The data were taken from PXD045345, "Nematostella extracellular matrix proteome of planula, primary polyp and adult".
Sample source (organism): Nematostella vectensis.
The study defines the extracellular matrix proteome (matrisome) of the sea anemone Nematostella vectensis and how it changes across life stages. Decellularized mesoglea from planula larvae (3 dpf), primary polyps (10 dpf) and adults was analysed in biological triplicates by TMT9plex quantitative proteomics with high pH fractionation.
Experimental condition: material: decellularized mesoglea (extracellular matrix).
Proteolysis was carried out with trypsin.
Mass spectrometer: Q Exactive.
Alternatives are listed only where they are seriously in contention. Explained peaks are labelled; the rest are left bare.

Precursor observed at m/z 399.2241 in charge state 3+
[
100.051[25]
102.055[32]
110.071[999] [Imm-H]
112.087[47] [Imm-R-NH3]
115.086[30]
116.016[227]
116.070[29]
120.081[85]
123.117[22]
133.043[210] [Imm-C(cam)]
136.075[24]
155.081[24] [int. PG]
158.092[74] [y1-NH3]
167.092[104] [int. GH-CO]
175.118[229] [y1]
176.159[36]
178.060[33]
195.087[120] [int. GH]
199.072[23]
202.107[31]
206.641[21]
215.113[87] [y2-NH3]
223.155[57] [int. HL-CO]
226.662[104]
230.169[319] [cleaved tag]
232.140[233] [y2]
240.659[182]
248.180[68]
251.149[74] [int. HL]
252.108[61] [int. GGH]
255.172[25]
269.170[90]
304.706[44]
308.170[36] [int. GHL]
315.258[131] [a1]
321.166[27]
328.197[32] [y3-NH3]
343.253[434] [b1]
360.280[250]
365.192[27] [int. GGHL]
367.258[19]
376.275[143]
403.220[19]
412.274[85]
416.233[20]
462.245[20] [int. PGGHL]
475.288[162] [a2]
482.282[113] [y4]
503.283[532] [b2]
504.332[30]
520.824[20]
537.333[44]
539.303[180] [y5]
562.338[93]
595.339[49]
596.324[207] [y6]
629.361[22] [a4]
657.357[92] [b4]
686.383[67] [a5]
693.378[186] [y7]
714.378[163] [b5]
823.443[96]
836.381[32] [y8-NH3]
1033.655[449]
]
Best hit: [+229.1629]-LC[+57.0215]PGGHLGR
Confidence in the match: almost certain
Also possible: none close
Theoretical neutral mass: 1194.6495 Da | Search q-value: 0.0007 | Precursor neutral mass: 1194.650 Da | Order taken from the database: H6-L7